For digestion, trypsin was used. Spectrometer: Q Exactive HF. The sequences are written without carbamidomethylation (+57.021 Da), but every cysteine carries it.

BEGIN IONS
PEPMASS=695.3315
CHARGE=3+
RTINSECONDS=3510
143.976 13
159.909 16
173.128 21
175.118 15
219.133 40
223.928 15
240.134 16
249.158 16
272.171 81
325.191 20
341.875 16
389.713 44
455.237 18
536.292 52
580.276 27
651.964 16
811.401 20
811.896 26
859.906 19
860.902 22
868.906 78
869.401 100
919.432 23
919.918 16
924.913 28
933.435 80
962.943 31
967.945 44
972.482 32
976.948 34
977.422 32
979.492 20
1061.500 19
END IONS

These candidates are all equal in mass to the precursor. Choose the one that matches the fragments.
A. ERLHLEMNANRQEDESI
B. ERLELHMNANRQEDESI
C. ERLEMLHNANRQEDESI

A fits best. Per candidate, the matched b and y ions number 10 for A, 8 for B and 7 for C.

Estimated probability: 99%
Assignments: {"b14++ iso1": 869.401, "b15++": 933.435, "b14++": 868.906, "b4+": 536.292, "b6++": 389.713, "b16-H2O++": 967.945, "y2+": 219.133, "b16++": 976.948, "b15-NH3++": 924.913, "b13++ iso1": 811.896, "b5++": 325.191, "b13++": 811.401, "b14-H2O++": 859.906, "y9+": 1061.500, "b7++": 455.237}